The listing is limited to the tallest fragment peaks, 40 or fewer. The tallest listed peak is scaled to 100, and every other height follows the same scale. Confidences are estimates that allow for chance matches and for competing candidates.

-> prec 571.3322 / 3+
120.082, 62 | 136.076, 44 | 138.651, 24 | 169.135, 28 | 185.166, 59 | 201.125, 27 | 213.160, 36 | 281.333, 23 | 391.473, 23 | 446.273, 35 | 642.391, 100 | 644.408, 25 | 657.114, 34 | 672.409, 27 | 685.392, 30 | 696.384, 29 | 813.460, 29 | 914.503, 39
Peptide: VLIDPFITGNPVATVR, very likely, 90%
Elemental formula: C79H130N20O22
Share of listed intensity explained: 62%
Bond coverage: 6 of 15
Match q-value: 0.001
Protein: UPF0173 metal-dependent hydrolase SAMN02745219_00930 (SAMN02745219_00930, A0A1M6DIU6)
Peaks accounted for:
642.391: y(6)
120.082: imm. F
185.166: a(2)
914.503: y(9)
213.160: b(2)
446.273: y(4)
685.392: b(6)
813.460: y(8)
201.125: int TV

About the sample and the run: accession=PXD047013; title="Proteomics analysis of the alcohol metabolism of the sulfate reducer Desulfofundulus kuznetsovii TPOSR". Source species: Desulfofundulus sp. TPOSR. Sample conditions: strain: TPOSR (DSM 110707); genome: GCF_011393055.1; material: cells; treatment: lactate (20 mM) as electron donor; time: mid-exponential phase. The sample was digested using trypsin. Fragmentation was carried out by HCD, with Orbitrap Exploris 480 as the instrument.